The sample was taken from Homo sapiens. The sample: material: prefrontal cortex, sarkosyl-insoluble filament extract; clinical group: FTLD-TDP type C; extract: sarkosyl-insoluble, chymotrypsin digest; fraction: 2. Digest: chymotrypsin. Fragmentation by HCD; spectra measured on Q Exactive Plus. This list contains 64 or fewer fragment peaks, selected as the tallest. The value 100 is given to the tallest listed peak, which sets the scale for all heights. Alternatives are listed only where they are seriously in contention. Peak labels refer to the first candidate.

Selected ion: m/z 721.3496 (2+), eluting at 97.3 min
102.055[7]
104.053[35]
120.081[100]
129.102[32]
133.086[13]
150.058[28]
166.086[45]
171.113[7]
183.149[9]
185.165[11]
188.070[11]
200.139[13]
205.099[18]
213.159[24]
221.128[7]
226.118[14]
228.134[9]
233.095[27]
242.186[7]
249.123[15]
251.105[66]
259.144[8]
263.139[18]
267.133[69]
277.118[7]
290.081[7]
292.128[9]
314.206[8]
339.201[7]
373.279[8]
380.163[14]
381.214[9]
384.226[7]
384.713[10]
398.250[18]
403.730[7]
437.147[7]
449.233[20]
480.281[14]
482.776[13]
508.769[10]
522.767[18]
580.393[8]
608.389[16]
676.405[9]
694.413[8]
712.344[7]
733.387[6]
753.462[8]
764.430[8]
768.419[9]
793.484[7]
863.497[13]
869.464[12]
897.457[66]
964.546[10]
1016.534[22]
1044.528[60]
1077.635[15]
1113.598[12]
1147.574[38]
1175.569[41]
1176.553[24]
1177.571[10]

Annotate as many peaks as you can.
120.081  immonium F
267.133  y2
897.457  b8
1044.528  b9
166.086  y1
1175.569  b10
1147.574  a10
104.053  immonium M
233.095  internal MT
1016.534  a9
449.233  b8^2+
205.099  internal MT-CO
398.250  b4
522.767  b9^2+
608.389  b6
249.123  y2-H2O
380.163  y3-H2O
869.464  a8
384.713  b7^2+
768.419  b7
580.393  a6
277.118  internal EF
290.081  internal C[+57.0215]E
437.147  internal C[+57.0215]EF
102.055  immonium E
712.344  prec-H2O^2+
171.113  internal GL

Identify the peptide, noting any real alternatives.
AGLRPIC[+57.0215]EFMTF [99%]

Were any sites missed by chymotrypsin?
2 altogether: after L3 and F9.

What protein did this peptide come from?
Pyruvate dehydrogenase E1 component subunit beta, mitochondrial (PDHB, P11177), residues 102 to 113.

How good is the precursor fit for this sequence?
The m/z calculates to 721.3520, so the error is -3.3 ppm.